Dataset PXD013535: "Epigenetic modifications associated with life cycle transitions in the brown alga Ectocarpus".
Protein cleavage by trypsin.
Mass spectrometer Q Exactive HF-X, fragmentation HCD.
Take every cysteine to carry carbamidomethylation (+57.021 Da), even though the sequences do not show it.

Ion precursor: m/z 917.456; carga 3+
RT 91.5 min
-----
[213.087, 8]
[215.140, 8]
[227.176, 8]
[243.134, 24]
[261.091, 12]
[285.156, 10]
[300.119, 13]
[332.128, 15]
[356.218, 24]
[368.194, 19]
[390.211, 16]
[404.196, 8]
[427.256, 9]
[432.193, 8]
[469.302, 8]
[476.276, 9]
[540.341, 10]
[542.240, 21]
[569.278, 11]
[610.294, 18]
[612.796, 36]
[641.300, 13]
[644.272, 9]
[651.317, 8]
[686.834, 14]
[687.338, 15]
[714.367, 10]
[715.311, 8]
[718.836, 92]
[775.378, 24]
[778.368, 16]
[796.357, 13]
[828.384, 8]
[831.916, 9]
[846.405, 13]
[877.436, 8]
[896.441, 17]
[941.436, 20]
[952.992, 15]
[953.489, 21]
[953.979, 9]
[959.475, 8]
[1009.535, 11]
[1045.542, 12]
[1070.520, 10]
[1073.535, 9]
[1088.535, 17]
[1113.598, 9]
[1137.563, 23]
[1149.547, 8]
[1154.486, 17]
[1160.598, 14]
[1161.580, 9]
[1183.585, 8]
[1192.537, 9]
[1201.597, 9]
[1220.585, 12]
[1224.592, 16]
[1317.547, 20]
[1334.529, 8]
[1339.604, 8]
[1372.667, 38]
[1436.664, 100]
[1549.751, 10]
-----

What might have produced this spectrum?
GGLGM(+15.99)TEALLELLPDSPVYHVGM(+15.99)YR - 0.99

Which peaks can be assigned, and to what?
213.087: internal PD
215.140: internal LE-CO
227.176: internal LL
243.134: internal LE
285.156: b4
300.119: internal PDS
356.218: internal LLE
368.194: b5-CH4SO
404.196: a5
427.256: internal EALL
432.193: b5
469.302: internal LLEL
542.240: y4
569.278: y9(2+)
612.796: y10(2+)
641.300: y5
644.272: b7-H2O
686.834: y12-CH4SO(2+)
687.338: y12-CH4SO(2+) isotope
714.367: y6-CH4SO
715.311: b8-H2O
718.836: y12(2+)
775.378: y13(2+)
778.368: y6
828.384: b9-H2O
831.916: y14(2+)
846.405: b9
877.436: y7-CH4SO
896.441: y15(2+)
941.436: y7
952.992: y16(2+)
953.489: y16(2+) isotope
959.475: b10
1009.535: y17(2+)
1070.520: b11-H2O
1088.535: b11
1137.563: y9
1183.585: b12-H2O
1201.597: b12
1224.592: y10
1339.604: y11
1372.667: y12-CH4SO
1436.664: y12
1549.751: y13

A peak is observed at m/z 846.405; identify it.
For m/z 846.405, the assignment is b9: the first 9 residues (GGLGMTEAL), charge 1+.

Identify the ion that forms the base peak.
m/z 1436.664: y12, the last 12 residues (PDSPVYHVGMYR), charge 1+.

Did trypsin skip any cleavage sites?
The peptide contains none.

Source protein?
uracil phosphoribosyltransferase (Esi_0223_0029, D7FRY1), residues 85 to 109.